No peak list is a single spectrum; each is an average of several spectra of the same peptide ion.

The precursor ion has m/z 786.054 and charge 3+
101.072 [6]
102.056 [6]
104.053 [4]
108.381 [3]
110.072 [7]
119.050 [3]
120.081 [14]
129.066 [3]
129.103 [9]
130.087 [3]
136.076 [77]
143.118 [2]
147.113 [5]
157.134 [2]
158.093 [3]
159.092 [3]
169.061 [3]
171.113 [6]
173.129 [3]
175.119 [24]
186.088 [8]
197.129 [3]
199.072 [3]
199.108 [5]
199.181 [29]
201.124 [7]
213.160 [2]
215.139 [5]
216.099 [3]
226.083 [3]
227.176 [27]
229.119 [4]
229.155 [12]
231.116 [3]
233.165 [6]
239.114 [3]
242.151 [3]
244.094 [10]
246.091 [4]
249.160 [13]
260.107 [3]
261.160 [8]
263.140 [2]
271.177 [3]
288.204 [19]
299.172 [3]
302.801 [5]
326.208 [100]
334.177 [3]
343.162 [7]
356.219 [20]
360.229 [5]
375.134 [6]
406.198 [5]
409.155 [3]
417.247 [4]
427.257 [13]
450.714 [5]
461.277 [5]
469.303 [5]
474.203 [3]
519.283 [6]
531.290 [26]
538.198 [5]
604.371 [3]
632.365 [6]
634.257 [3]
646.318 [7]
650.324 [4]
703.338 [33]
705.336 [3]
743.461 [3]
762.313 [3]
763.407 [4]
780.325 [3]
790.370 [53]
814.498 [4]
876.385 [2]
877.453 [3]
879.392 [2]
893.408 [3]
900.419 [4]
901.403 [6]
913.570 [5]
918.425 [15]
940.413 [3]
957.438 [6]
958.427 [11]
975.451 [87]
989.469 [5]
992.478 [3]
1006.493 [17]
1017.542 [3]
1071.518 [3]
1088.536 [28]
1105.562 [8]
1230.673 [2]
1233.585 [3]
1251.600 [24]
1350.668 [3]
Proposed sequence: ILELYMNEVYLGQSGDNEIR
ID confidence: near certain, 99%
Runners-up: none
PTMs: none; Molecular formula: C103H162N26O35S; Calculated mass: 2355.1417 Da; Bond coverage: 18 of 19; Taxon: Escherichia coli
Matched peaks: {"immonium Q": 101.072, "immonium E": 102.056, "immonium M": 104.053, "immonium Y": 136.076, "int(LG-CO)": 143.118, "y_1-NH3": 158.093, "int(LG)": 171.113, "y_1": 175.119, "int(GQ)": 186.088, "a_2": 199.181, "int(EV-CO)": 201.124, "int(QS)": 216.099, "int(NE-H2O)": 226.083, "b_2": 227.176, "int(EV)": 229.119, "int(NE)": 244.094, "int(MN)": 246.091, "int(VY)": 263.140, "y_2-NH3": 271.177, "y_2": 288.204, "int(LGQ)": 299.172, "int(YLG)": 334.177, "int(NEV)": 343.162, "b_3": 356.219, "int(MNE)": 375.134, "int(ELY)": 406.198, "int(YMN)": 409.155, "y_3": 417.247, "y_8-H2O²⁺": 450.714, "b_4": 469.303, "int(MNEV)": 474.203, "int(LELY)": 519.283, "y_4": 531.290, "int(YMNE)": 538.198, "a_5": 604.371, "b_5": 632.365, "y_5": 646.318, "y_6": 703.338, "b_6": 763.407, "y_7": 790.370, "b_7": 877.453, "y_8-H2O": 900.419, "y_8-NH3": 901.403, "y_8": 918.425, "y_9-H2O": 957.438, "y_9-NH3": 958.427, "y_9": 975.451, "b_8-NH3": 989.469, "b_8": 1006.493, "y_10-NH3": 1071.518, "y_10": 1088.536, "b_9": 1105.562, "y_11-H2O": 1233.585, "y_11": 1251.600, "y_12": 1350.668}

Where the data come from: Organism of origin: Escherichia coli. Fragmentation | HCD.